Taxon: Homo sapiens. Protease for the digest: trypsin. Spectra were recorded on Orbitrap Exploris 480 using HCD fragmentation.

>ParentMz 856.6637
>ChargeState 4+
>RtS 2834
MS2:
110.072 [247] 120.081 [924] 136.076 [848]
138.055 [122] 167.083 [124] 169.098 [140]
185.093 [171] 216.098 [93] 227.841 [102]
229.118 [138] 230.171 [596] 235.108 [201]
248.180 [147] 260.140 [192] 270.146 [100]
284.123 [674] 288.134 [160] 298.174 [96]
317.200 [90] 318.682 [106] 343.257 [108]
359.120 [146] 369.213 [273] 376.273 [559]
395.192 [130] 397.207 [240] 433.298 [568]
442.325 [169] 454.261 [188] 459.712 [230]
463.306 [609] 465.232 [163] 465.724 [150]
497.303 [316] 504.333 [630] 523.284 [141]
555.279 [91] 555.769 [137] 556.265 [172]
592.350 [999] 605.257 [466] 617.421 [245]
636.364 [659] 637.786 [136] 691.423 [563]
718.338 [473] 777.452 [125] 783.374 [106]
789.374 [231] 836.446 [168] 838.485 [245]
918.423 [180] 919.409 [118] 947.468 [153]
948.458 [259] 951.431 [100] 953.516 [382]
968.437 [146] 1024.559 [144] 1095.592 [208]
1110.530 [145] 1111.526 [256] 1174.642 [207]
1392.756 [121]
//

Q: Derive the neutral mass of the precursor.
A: 3422.626 Da, which is the difference m/z − 1.00728 multiplied by 4.

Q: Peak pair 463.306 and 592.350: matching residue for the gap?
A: They sit 129.044 apart, and that matches glutamate (E) (residue mass 129.043).

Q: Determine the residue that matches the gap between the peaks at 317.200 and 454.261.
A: The interval measures 137.061 and matches histidine (H), residue mass 137.059.

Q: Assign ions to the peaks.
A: y(1)+ +K[+229.1629] (376.27), y(2)+ +S (463.31), y(3)+ +E (592.35), y(4)+ +V (691.42), y(5)+ +F (838.49), y(6)+ +D (953.52), y(7)+ +A (1024.56), y(8)+ +A (1095.59), y(11)+ +PSL (1392.76), b(1)+ +[+229.1629]-S (317.20), b(2)+ +H (454.26), b(3)+ +C[+47.9847] (605.26), b(4)+ +I (718.34), b(5)+ +A (789.37), b(5)++ (395.19), b(6)+ +E (918.42), b(6)++ (459.71), int PS-H2O (167.08), int PA (169.10), int PS (185.09), int EV (229.12), int PAD (284.12), int LPS (298.17), int END (359.12), int PSLA (369.21), int PADL (397.21), int PSLAAD (555.28), immonium H (110.07), immonium F (120.08), intact tag (230.17)

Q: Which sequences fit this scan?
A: [+229.1629]-SHC[+47.9847]IAEVENDEMPADLPSLAADFVESK[+229.1629]
Estimated confidence: fairly confident

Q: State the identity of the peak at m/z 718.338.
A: The annotation at m/z 718.338 is b(4)+, which stands for the first 4 residues (SHCI), charge 1+.

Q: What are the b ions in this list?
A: b1, b2, b3, b4, b5 and b6.